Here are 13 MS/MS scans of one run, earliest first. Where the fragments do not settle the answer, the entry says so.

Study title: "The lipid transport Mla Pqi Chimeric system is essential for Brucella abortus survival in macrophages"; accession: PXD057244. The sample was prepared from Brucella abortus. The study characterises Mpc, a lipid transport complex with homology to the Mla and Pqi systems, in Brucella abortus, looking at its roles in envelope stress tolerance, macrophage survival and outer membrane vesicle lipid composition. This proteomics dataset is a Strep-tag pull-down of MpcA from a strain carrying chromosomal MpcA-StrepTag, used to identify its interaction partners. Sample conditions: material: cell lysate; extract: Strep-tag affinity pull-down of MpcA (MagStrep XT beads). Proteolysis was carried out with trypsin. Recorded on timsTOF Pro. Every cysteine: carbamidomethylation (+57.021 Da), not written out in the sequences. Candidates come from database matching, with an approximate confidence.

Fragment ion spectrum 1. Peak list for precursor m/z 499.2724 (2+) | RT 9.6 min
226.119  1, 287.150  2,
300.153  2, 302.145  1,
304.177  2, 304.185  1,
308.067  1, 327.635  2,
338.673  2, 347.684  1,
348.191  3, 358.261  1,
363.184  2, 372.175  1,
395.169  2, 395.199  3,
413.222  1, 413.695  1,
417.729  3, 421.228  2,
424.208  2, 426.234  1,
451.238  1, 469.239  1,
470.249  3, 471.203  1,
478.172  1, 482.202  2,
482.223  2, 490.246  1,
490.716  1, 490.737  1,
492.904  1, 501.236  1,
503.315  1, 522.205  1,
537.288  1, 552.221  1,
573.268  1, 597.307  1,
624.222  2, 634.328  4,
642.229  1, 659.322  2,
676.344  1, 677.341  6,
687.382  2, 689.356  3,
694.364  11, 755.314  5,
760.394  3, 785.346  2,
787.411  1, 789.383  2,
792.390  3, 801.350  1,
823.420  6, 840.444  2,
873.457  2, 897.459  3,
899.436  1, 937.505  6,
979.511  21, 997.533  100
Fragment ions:
y7 689.356
y8 +A 760.394
y9 +H 897.459
precursor-NH3²⁺ 490.246
Plausible peptides:
  VHAGAIASDR via the M+1 peak	25%
  something else	75%

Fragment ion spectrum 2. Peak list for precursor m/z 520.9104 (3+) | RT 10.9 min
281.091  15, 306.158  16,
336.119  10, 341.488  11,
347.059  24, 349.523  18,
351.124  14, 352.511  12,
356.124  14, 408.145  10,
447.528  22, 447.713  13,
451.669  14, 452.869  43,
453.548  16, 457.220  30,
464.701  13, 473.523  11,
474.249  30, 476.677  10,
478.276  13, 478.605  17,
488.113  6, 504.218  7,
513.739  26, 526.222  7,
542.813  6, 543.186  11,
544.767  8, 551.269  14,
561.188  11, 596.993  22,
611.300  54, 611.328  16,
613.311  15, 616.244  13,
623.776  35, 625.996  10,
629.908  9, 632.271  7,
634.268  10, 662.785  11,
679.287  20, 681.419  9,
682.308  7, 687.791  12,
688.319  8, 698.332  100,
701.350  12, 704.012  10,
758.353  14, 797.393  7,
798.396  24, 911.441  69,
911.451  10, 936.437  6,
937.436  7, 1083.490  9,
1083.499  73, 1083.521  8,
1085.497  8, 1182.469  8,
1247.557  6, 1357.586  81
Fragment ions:
y5 611.300
y5²⁺ 306.158
y6 +S 698.332
y7 +V 797.393
y8 +N 911.441
y9²⁺ +N(+0.98) 513.739
y10 +G 1083.490
y11²⁺ +Y 623.776
y4-NH3 457.220
y8-NH3²⁺ 447.713
y12-NH3 1357.586
y12-NH3²⁺ 679.287
b6-H2O 632.271
int YGN(+0.98) 336.119
Plausible peptides:
  SVQYGN(+0.98)NVSHANNR	95%
  SVQYGNN(+0.98)VSHANNR	5%
The fragments leave the site open.
Theoretical neutral mass: 1559.7077 Da | Mass error: +1.1 ppm | Share of listed intensity explained: 40%

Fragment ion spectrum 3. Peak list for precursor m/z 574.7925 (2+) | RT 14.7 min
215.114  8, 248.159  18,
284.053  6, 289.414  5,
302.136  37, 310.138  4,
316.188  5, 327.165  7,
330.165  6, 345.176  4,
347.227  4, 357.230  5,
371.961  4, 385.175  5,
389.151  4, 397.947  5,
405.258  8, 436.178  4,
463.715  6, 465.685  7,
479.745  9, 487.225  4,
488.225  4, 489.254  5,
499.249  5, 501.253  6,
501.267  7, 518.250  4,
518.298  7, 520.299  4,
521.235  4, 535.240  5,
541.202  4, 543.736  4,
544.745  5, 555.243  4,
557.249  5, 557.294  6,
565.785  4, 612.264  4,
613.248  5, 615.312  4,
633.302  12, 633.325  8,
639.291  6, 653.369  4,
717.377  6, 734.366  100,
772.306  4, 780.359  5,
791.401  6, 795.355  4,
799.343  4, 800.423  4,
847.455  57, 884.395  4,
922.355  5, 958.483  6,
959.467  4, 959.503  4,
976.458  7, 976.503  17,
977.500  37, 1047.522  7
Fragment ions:
y2 +TK 248.159
y3 +V 347.227
y5 +NG 518.298
y6 +D 633.325
y7 +T 734.366
y8 +I 847.455
y9 +E 976.503
y10 +A 1047.522
b3 +TAE 302.136
y5-NH3 501.267
y6-H2O 615.312
y9-H2O 958.483
y9-NH3 959.467
y9-H2O²⁺ 479.745
b9-NH3 884.395
precursor-H2O²⁺ 565.785
int ITD 330.165
Plausible peptides:
  TAEITDNGVTK	99%
Theoretical neutral mass: 1147.5721 Da | Mass error: -1.4 ppm | Share of listed intensity explained: 52%

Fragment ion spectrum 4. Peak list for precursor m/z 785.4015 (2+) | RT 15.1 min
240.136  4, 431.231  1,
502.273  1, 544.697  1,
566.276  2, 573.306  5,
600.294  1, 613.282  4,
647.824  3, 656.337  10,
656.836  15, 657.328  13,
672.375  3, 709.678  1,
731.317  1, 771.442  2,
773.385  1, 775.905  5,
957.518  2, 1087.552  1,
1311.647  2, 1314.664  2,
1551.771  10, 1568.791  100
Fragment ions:
y5 431.231
y6 +A 502.273
y7 +A 573.306
y8 +V 672.375
y9 +V 771.442
y11 +GE 957.518
y14 +PQE 1311.647
y14²⁺ 656.337
y14-NH3²⁺ 647.824
b2-H2O 240.136
precursor-H2O²⁺ 775.905
precursor 1568.791
y14²⁺+i 656.836
Plausible peptides:
  EKPQEGEVVAAGAGAR via the M+1 peak	45%
  EKPQ(+0.98)EGEVVAAGAGAR	35%
  something else	20%
Deamidation and a 13C precursor both add about 1 Da.

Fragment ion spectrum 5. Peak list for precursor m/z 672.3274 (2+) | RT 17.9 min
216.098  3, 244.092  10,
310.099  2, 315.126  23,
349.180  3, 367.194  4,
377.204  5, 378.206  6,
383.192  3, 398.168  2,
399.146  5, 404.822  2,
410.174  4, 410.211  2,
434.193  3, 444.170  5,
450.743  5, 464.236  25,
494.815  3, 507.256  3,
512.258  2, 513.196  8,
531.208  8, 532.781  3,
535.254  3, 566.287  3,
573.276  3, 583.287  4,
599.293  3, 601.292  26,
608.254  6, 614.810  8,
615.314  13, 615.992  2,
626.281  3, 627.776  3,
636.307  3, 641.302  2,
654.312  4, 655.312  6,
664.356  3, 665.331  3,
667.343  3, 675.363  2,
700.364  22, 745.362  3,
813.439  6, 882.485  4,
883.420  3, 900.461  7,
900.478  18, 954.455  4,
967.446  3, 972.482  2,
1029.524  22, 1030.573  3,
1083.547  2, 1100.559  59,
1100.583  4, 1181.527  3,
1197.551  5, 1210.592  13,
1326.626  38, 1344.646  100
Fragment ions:
y3 +TEK 377.204
y4 +S 464.236
y5 +H 601.292
y6 +V 700.364
y7 +L 813.439
y8 +S 900.478
y8²⁺ 450.743
y9 +E 1029.524
y10 +A 1100.559
y11²⁺ +Q 614.810
b2 +N(+0.98)Q 244.092
b3 +A 315.126
b4 +E 444.170
b5 +S 531.208
b9 967.446
b11 +TE 1197.551
y5-H2O 583.287
y10-NH3 1083.547
y11-H2O 1210.592
b5-H2O 513.196
b6-H2O 626.281
a2 216.098
Plausible peptides:
  N(+0.98)QAESLVHSTEK	95%
Theoretical neutral mass: 1342.6365 Da | Mass error: +2.8 ppm | Share of listed intensity explained: 50%

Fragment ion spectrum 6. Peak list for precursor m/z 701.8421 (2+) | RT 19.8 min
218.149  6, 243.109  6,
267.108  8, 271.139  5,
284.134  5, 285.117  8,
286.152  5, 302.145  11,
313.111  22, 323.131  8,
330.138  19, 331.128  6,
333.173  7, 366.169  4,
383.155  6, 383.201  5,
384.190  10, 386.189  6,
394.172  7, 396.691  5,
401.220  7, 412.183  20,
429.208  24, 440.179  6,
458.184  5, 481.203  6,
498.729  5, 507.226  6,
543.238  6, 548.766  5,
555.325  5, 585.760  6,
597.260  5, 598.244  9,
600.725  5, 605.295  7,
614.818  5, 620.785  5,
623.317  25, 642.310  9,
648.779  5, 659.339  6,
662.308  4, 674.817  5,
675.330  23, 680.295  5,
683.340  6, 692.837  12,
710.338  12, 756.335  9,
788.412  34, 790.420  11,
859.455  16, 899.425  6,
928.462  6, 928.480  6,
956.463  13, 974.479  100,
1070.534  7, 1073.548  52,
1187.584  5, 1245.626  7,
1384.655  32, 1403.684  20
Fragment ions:
y2 +AK 218.149
y3 +D 333.173
y6 +NEV 675.330
y7 +I 788.412
y8 +A 859.455
y9 +N(+0.98) 974.479
y10 +V 1073.548
y11 +N 1187.584
b4 330.138
b5 +V 429.208
y9-H2O 956.463
b4-NH3 313.111
b5-NH3 412.183
b7-H2O 597.260
b7-NH3 598.244
b8-H2O 710.338
a4 302.145
precursor-H2O²⁺ 692.837
int AGN 243.109
int GNV 271.139
int NEVD 458.184
Plausible peptides:
  SAGNVN(+0.98)AINEVDAK	99%
Theoretical neutral mass: 1401.6736 Da | Mass error: -2.8 ppm | Share of listed intensity explained: 56%

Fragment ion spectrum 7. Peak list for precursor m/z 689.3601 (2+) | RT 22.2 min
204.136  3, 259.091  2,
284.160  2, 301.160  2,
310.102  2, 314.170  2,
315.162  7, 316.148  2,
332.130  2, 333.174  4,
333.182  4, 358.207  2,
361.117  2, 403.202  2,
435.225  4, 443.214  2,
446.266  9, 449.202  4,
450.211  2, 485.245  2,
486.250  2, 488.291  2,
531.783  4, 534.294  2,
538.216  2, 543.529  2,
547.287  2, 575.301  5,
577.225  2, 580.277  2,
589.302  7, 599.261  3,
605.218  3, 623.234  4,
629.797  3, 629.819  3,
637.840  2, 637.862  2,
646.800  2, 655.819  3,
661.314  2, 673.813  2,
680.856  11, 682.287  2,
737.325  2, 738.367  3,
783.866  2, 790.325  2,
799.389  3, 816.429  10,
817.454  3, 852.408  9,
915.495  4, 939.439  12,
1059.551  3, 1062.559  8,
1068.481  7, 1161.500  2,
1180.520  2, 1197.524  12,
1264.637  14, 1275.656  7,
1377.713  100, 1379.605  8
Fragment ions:
y2 +GK 204.136
y5 +NRN(+0.98) 589.302
y7 +QV 816.429
y8 +V 915.495
y9 +F 1062.559
y9²⁺ 531.783
y11 +SD 1264.637
b3 +LSD 316.148
b9 1059.551
y7-NH3 799.389
precursor 1377.713
Plausible peptides:
  LSDFVQVNRN(+0.98)GK	75%
  something else	25%

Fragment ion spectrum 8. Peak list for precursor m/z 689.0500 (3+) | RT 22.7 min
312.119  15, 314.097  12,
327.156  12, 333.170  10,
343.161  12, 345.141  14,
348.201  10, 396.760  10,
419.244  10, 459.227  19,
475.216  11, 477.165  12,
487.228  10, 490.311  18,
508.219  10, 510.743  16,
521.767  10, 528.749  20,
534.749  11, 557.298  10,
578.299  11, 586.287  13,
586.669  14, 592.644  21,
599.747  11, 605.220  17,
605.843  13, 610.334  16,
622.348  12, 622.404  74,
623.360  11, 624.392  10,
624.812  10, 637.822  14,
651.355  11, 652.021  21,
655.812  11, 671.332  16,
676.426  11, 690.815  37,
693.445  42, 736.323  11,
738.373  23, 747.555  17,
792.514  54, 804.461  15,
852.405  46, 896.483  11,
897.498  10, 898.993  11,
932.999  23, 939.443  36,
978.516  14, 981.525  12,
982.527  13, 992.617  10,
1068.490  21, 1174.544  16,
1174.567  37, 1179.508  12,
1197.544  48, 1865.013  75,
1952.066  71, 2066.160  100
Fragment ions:
y5 622.404
y6 +A 693.445
y7 +V 792.514
y7²⁺ 396.760
y9 +TV 992.617
y15²⁺ 804.461
y17²⁺ +N(+0.98)A 897.498
y18 +A 1865.013
y18²⁺ 932.999
y18³⁺ 622.348
y19 +S 1952.066
y19³⁺ 651.355
b12 1174.567
y6-NH3 676.426
b11-NH3²⁺ 528.749
int SAN(+0.98)A 345.141
int APHL 419.244
Plausible peptides:
  LSAN(+0.98)ADGKVSETVVAPHLKK	85%
  something else	15%
Theoretical neutral mass: 2064.1215 Da | Mass error: +3.2 ppm | Share of listed intensity explained: 37%

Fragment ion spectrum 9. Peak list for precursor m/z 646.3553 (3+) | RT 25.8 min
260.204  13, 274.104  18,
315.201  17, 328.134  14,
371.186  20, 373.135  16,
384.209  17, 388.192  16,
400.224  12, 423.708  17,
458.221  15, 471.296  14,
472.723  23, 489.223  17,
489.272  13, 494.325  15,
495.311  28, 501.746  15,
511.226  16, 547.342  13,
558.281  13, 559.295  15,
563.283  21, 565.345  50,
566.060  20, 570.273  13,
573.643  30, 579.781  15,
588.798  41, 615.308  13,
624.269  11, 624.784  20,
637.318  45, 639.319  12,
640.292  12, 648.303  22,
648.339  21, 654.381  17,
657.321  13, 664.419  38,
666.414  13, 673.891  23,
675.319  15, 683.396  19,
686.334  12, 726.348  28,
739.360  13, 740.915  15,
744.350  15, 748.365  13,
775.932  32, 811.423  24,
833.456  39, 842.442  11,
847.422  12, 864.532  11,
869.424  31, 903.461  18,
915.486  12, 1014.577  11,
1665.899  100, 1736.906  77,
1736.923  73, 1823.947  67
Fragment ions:
y5 565.345
y6 +V 664.419
y8 +TV 864.532
y12²⁺ 654.381
y15²⁺ +ADG 775.932
y16 +N(+0.98) 1665.899
y16²⁺ 833.456
y17 +A 1736.923
y18 +S 1823.947
b5 458.221
b13²⁺ 637.318
y13-H2O²⁺ 673.891
y18-H2O²⁺ 903.461
int SAN(+0.98) 274.104
int KVS 315.201
int AN(+0.98)AD 373.135
Plausible peptides:
  LSAN(+0.98)ADGKVSETVVAPHLK	70%
  LSANADGKVSETVVAPHLK via the M+1 peak	10%
  something else	20%
Deamidation and a 13C precursor both add about 1 Da.

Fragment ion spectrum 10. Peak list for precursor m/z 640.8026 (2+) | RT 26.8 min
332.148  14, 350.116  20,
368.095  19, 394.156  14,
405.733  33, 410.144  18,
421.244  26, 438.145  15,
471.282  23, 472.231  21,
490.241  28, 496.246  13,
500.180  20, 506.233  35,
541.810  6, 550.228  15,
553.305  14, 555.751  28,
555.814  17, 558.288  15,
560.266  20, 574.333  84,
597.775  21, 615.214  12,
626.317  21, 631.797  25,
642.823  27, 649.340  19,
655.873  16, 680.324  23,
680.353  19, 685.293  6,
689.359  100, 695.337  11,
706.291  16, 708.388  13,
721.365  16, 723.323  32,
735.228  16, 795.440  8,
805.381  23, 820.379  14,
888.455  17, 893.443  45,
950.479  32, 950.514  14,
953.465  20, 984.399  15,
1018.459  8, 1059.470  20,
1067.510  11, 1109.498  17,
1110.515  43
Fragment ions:
y5 574.333
y6 +N(+0.98) 689.359
y8 +GF 893.443
y9 +G 950.479
y10 +C 1110.515
y10²⁺ 555.751
precursor-H2O²⁺ 631.797
Plausible peptides:
  GLCGGFN(+0.98)SQIAR	55%
  something else	45%

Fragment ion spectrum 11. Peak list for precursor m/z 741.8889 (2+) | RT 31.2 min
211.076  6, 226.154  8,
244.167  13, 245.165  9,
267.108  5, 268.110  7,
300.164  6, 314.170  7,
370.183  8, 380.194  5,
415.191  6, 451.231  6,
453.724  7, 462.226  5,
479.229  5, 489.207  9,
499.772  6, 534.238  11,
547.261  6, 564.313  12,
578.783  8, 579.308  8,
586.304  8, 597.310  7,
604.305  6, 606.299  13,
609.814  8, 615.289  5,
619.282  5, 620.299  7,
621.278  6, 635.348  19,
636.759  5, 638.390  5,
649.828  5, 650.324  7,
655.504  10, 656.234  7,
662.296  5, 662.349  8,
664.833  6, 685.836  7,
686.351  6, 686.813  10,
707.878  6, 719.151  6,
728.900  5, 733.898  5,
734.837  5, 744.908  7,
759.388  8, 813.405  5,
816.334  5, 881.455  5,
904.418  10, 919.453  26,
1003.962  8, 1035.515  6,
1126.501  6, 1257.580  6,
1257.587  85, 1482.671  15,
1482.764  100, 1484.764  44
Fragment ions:
y2 +PK 244.167
y8 919.453
y11²⁺ +EHI 649.828
b3 +LAE 314.170
b4 +H 451.231
b5 +I 564.313
b6 +A 635.348
b10 1126.501
b11²⁺ +I 620.299
y2-H2O 226.154
precursor 1482.764
y11²⁺+i 650.324
Plausible peptides:
  LAEHIAN(+0.98)NFDIPK	35%
  LAEHIANN(+0.98)FDIPK	25%
  something else	40%
The fragments leave the site open.

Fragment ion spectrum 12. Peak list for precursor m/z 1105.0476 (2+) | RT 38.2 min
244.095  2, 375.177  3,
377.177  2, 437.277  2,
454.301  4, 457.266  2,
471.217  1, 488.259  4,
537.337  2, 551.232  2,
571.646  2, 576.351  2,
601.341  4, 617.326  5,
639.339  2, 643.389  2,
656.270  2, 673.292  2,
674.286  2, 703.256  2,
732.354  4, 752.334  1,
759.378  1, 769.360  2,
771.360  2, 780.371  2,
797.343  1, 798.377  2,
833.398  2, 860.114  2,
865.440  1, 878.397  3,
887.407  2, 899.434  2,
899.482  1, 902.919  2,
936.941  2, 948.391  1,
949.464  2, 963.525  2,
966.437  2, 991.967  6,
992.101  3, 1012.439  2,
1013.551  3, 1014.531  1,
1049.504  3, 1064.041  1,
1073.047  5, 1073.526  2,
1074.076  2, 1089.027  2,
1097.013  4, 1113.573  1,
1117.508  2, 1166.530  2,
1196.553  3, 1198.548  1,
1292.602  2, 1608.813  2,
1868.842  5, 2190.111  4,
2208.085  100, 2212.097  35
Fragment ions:
y5 617.326
y6 +D 732.354
y7 +T 833.398
y10 +TFD 1196.553
y16 1868.842
b4 454.301
b5 +M(+15.99) 601.341
b8 +PSN 899.482
y11-NH3 1292.602
b4-NH3 437.277
b5-CH4SO 537.337
precursor 2208.085
Plausible peptides:
  IILNM(+15.99)PSNITFDTDQDQVK via the M+1 peak	80%
  IILNM(+15.99)PSN(+0.98)ITFDTDQDQVK	10%
Deamidation and a 13C precursor both add about 1 Da.

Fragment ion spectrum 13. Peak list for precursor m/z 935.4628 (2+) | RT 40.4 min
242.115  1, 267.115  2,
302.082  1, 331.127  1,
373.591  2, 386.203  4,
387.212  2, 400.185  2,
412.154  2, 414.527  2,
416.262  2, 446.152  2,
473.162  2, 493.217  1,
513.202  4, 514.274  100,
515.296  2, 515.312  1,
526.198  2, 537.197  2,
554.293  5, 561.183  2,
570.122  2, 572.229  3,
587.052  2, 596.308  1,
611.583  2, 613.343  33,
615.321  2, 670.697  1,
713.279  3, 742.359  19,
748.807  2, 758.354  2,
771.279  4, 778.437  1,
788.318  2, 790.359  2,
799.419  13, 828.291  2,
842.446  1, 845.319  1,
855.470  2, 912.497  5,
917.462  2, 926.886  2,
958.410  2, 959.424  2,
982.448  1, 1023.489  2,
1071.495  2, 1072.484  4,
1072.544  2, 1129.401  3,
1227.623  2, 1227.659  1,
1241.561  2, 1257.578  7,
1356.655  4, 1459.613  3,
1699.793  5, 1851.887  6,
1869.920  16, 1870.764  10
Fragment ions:
y5 514.274
y6 +V 613.343
y7 +W 799.419
y8 +L 912.497
y11 +SDI 1227.659
y16 1699.793
b4 400.185
b6 +N(+0.98)G 572.229
b9 +ASD 845.319
b10 +I 958.410
b11 +L 1071.495
b12 +W 1257.578
b13 +V 1356.655
y6-NH3 596.308
b8-NH3 713.279
b9-NH3 828.291
precursor 1869.920
int N(+0.98)GAS 331.127
Plausible peptides:
  AVNDN(+0.98)GASDILWVPGANR	95%
Theoretical neutral mass: 1868.9017 Da | Mass error: +5.0 ppm | Share of listed intensity explained: 62%